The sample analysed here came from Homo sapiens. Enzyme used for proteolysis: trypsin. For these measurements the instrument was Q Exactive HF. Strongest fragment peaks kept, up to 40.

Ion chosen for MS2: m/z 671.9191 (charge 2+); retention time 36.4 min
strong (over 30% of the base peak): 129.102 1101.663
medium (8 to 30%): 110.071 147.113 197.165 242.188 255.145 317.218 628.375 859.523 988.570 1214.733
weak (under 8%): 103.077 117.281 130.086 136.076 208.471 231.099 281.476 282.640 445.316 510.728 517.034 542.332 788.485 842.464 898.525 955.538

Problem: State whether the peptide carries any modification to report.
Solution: No.

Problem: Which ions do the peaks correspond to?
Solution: 129.10 is y1-H2O, 130.09 is y1-NH3, 147.11 is y1, 231.10 is int(TE), 242.19 is b2, 317.22 is y3, 445.32 is y4, 542.33 is b10²⁺, 788.49 is y7, 859.52 is y8, 898.53 is b8, 988.57 is y9, 1101.66 is y10, 1214.73 is y11

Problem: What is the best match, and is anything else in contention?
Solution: KLLEATELKGIK
Estimated confidence: firm

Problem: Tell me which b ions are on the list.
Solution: b2, b8 and b10.

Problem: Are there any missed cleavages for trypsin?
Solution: Count: 2. Location: after K1 and K9.